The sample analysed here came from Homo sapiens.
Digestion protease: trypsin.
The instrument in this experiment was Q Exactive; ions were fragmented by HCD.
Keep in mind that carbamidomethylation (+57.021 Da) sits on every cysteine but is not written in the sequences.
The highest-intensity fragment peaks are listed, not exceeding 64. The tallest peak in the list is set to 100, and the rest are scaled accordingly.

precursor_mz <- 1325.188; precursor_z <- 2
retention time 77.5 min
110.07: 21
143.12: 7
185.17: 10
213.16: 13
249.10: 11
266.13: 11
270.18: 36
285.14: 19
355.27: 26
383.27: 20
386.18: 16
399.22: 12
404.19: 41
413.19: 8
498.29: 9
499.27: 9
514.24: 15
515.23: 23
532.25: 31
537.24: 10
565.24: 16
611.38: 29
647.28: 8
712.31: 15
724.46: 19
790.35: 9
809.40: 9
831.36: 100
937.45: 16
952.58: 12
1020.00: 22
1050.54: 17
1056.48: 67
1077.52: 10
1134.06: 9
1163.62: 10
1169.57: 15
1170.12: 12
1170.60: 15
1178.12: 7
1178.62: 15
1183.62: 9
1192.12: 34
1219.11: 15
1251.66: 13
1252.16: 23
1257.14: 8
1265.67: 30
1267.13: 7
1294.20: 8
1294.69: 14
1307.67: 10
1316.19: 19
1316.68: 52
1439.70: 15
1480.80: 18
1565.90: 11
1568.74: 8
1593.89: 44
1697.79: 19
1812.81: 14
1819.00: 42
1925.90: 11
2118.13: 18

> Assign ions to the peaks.
y7+ (831.36), y9+ (1056.48), parent-NH3++ (1316.68), b14+ (1593.89), b16+ (1819.00), y3+ (404.19), b3+ (270.18), b21++ (1192.12), y4+ (532.25), b6+ (611.38), a4+ (355.27), y4-NH3+ (515.23), y17++ (1020.00), imm H (110.07), b4+ (383.27), y14+ (1697.79), internal HF (285.14), b7+ (724.46), b19+ (2118.13), b13+ (1480.80), internal PSDQH (565.24), y3-H2O+ (386.18), internal PSDQHF (712.31), y12+ (1439.70), y21++ (1219.11), y4-H2O+ (514.24), y15+ (1812.81), b2+ (213.16), b9+ (952.58), internal GILD (399.22), y16+ (1925.90), internal QH (266.13), a14+ (1565.90), a2+ (185.17), y18++ (1077.52), b12-NH3+ (1307.67), y19++ (1134.06), y5+ (647.28), b22-NH3++ (1257.14), internal QHF (413.19), y13+ (1568.74)

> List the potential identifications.
LVGILDILDEENRLPQPSDQHFT, 0.99

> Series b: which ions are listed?
b2, b3, b4, b6, b7, b9, b13, b14, b16, b19 and b21.

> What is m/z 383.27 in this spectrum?
The signal at m/z 383.27 is annotated b4+: the first 4 residues (LVGI), charge 1+.

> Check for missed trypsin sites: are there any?
1, namely after R13.